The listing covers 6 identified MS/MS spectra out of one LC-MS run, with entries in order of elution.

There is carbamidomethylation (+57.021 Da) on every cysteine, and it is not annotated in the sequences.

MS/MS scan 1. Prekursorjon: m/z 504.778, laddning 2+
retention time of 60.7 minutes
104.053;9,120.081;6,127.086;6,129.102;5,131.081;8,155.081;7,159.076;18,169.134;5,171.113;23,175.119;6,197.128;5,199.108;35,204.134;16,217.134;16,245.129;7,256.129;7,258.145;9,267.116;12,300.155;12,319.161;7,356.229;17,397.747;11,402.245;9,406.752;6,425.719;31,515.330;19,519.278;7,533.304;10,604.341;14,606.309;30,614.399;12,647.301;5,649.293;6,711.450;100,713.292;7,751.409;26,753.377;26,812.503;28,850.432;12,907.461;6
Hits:
* TGVFASVATR (confidence 99%)
Modified residues: none
Observed mass: 1007.541 Da
Annotation:
120.081	F immonium
131.081	a2
159.076	b2
175.119	y1
258.145	b3
533.304	y5
604.341	y6
751.409	y7
Likely co-fragmented peptide: TGPFSSIDGK (2+, m/z 504.75): y2 204.134, b3 256.129, y3 319.161, y5 519.278, y6 606.309, y7 753.377, y8 850.432

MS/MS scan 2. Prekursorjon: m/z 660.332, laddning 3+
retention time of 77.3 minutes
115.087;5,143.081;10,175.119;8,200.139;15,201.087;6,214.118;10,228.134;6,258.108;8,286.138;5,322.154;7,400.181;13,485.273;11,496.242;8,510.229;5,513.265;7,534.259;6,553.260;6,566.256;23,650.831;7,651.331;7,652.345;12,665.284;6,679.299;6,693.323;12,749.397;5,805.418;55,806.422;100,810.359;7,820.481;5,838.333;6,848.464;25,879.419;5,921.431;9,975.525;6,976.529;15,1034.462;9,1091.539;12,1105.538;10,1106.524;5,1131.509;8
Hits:
* VKGGYFPVPPVDSAQDM[Oxidation]R (confidence 90%)
Modified residues: oxidation on M17
Observed mass: 1977.974 Da
Annotation:
175.119	y1
322.154	y2
496.242	int PPVDS
534.259	y10-CH4SO^2
566.256	y10^2
652.345	b6
749.397	b7
838.333	y7
848.464	b8
1034.462	y9
1131.509	y10
Likely co-fragmented peptide: AAAEGIPVVGYDR (2+, m/z 659.34): b2 143.081, b3 214.118, b5 400.181, y4 510.229, b6 513.265, y7 805.418, y9 975.525

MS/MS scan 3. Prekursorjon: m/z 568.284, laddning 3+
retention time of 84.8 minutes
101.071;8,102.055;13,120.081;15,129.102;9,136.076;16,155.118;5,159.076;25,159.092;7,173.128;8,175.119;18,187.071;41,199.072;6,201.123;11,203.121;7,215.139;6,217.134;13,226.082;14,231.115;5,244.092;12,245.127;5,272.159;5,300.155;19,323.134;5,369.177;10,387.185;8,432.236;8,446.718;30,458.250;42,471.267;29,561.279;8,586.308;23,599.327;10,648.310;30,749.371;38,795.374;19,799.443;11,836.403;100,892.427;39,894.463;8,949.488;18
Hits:
* VMAGGPDYISIQPGAAR (confidence 90%)
Modified residues: none
Observed mass: 1701.830 Da
Annotation:
101.071	Q immonium
136.076	Y immonium
175.119	y1
203.121	a2
231.115	b2
471.267	y5
599.327	y6
799.443	y8
Likely co-fragmented peptide: DALSYQPWR (2+, m/z 568.28): b2 187.071, b3 300.155, b4 387.185, y3 458.250, y4 586.308, y5 749.371, y6 836.403, y7 949.488

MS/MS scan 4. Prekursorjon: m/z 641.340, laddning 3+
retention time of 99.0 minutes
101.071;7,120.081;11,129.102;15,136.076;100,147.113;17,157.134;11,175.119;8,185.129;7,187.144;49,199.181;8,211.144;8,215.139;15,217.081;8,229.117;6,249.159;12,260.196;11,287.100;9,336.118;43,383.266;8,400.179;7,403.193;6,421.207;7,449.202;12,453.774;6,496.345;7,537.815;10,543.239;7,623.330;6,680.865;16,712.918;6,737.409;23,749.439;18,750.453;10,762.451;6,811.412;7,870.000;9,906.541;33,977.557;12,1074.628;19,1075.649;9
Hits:
* GDYILDGNPAPHDILAIK (confidence 90%)
Modified residues: none
Observed mass: 1920.998 Da
Annotation:
129.102	y1-H2O
136.076	Y immonium
147.113	y1
157.134	int LA-CO
185.129	int LA
229.117	int LD
260.196	y2
287.100	int DGN
336.118	b3
421.207	a4
449.202	b4
453.774	y8^2
537.815	y10^2
680.865	y13^2
737.409	y14^2
906.541	y8
1074.628	y10

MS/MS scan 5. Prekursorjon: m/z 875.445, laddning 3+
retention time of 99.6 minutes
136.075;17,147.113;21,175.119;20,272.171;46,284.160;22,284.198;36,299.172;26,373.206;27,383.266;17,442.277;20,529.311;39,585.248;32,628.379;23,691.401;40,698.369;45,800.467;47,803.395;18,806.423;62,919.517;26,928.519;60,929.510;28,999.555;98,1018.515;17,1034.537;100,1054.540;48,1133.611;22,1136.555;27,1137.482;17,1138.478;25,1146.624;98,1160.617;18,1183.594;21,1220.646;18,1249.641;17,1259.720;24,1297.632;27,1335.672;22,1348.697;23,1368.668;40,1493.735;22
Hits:
* LNAAYAAQGGTISADSVDIDGTTATLK (confidence 90%)
Modified residues: none
Observed mass: 2623.313 Da
Annotation:
136.075	Y immonium
147.113	y1
299.172	b3
691.401	y7
803.395	b8
806.423	y8
919.517	y9
1018.515	b11
1034.537	y10
1133.611	y11
1220.646	y12
1335.672	y13
1493.735	y15
Likely co-fragmented peptide: GIIVANEGADLPDLPEK (2+, m/z 875.97): b3 284.198, b4 383.266, y6 698.369, y10 1054.540, y11 1183.594, y12 1297.632, y13 1368.668

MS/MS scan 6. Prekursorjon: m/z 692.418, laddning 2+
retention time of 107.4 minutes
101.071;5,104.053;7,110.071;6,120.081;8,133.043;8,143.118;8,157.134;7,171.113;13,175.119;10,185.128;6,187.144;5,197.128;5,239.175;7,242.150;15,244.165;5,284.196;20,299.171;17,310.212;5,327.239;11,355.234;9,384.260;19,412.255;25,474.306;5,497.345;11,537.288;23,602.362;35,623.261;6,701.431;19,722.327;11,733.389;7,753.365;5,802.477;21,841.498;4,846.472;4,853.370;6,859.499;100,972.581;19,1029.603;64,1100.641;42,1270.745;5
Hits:
* IGIAGLGTVGASLVR (confidence 99%)
Modified residues: none
Observed mass: 1382.821 Da
Annotation:
143.118	a2
157.134	int IA-CO
171.113	b2
175.119	y1
185.128	int IA
242.150	int GIA
284.196	b3
299.171	int GIAG
327.239	a4
355.234	b4
384.260	a5
412.255	b5
474.306	y4
602.362	y6
701.431	y7
802.477	y8
859.499	y9
972.581	y10
1029.603	y11
1100.641	y12
1270.745	y14
Likely co-fragmented peptide: DAHPMAVMCGCVGALSAFYHDSTDITDPHQR (5+, m/z 692.70): y4 537.288, b6 623.261, b7 722.327, y6 753.365, b8 853.370

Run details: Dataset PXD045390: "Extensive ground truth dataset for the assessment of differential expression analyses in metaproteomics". enzyme=trypsin. Spectra from Orbitrap Exploris 480, fragmentation method HCD.